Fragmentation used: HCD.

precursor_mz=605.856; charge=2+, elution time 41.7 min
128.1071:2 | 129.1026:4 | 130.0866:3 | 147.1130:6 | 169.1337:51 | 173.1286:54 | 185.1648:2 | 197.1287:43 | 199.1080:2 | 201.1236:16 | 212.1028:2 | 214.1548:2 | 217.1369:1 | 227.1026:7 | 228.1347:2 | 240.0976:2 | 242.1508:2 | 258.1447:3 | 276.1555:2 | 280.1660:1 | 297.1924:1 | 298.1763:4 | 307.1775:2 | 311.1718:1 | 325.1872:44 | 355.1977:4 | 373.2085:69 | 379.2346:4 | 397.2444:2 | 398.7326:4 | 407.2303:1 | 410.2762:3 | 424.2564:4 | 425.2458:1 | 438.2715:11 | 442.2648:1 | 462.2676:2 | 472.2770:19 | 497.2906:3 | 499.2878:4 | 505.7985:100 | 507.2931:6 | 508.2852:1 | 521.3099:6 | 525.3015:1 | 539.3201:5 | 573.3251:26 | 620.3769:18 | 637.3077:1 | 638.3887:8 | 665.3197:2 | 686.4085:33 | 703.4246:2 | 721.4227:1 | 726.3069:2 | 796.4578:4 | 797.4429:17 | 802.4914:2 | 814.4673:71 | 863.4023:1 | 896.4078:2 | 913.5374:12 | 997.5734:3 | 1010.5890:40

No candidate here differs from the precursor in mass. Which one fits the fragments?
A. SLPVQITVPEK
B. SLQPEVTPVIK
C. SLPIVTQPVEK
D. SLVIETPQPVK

SLPVQITVPEK, listed as A. Matched ions (b and y): 15 for A, 4 for B, 8 for C and 4 for D.

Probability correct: 0.99
Assigned peaks:
| m/z | ion |
|---|---|
| 129.1026 | y1-H2O |
| 130.0866 | y1-NH3 |
| 147.1130 | y1 |
| 169.1337 | int. PV-CO |
| 173.1286 | a2 |
| 197.1287 | int. PV |
| 199.1080 | int. PE-CO |
| 201.1236 | b2 |
| 214.1548 | int. QI-CO |
| 227.1026 | int. PE |
| 228.1347 | int. VQ |
| 242.1508 | int. QI |
| 258.1447 | y2-H2O |
| 276.1555 | y2 |
| 280.1660 | b3-H2O |
| 298.1763 | b3 |
| 325.1872 | int. PVQ |
| 355.1977 | y3-H2O |
| 373.2085 | y3 |
| 379.2346 | b4-H2O |
| 397.2444 | b4 |
| 398.7326 | y7-H2O²⁺ |
| 438.2715 | int. LPVQ |
| 442.2648 | int. VQIT |
| 472.2770 | y4 |
| 505.7985 | y9²⁺ |
| 507.2931 | b5-H2O |
| 525.3015 | b5 |
| 539.3201 | int. PVQIT |
| 573.3251 | y5 |
| 620.3769 | b6-H2O |
| 638.3887 | b6 |
| 686.4085 | y6 |
| 721.4227 | b7-H2O |
| 796.4578 | y7-H2O |
| 797.4429 | y7-NH3 |
| 814.4673 | y7 |
| 913.5374 | y8 |
| 1010.5890 | y9 |